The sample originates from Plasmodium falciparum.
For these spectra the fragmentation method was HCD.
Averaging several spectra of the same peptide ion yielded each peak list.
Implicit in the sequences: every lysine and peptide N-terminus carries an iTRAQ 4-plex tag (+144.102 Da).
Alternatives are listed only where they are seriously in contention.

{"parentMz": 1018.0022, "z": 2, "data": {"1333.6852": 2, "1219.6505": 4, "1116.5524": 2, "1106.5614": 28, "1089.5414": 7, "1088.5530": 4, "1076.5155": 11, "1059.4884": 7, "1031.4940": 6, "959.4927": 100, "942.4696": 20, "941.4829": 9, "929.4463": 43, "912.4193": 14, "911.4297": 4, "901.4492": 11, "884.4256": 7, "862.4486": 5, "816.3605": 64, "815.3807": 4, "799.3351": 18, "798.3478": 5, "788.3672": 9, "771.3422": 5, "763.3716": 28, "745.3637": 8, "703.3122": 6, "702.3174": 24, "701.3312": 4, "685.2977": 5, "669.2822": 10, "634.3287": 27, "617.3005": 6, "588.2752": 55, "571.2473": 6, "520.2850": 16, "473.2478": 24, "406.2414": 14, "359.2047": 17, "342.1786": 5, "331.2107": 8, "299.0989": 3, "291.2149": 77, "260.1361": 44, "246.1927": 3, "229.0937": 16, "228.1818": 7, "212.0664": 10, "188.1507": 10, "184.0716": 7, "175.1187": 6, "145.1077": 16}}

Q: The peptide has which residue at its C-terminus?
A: That is lysine (K).

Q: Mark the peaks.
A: 145.1077 (cleaved tag), 229.0937 (int NN), 260.1361 (b1), 291.2149 (y1), 331.2107 (a2), 342.1786 (int NNL), 359.2047 (b2), 406.2414 (y2), 473.2478 (b3), 520.2850 (y3), 571.2473 (b4-NH3), 588.2752 (b4), 617.3005 (y4-NH3), 634.3287 (y4), 669.2822 (int PVENND), 685.2977 (b5-NH3), 702.3174 (b5), 703.3122 (b5 isotope), 745.3637 (y5-H2O), 763.3716 (y5), 788.3672 (a6), 798.3478 (b6-H2O), 799.3351 (b6-NH3), 816.3605 (b6), 901.4492 (a7), 911.4297 (b7-H2O), 912.4193 (b7-NH3), 929.4463 (b7), 941.4829 (y7-H2O), 942.4696 (y7-NH3), 959.4927 (y7), 1059.4884 (b8-NH3), 1076.5155 (b8), 1088.5530 (y8-H2O), 1089.5414 (y8-NH3), 1106.5614 (y8), 1219.6505 (y9), 1333.6852 (y10)

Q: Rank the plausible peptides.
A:
* DVNDNNLFPVENNDK, secure

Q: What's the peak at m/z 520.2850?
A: The peak at m/z 520.2850 comes from y3, that is, the last 3 residues (NDK), charge 1+.

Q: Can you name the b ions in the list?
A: b1, b2, b3, b4, b5, b6, b7 and b8.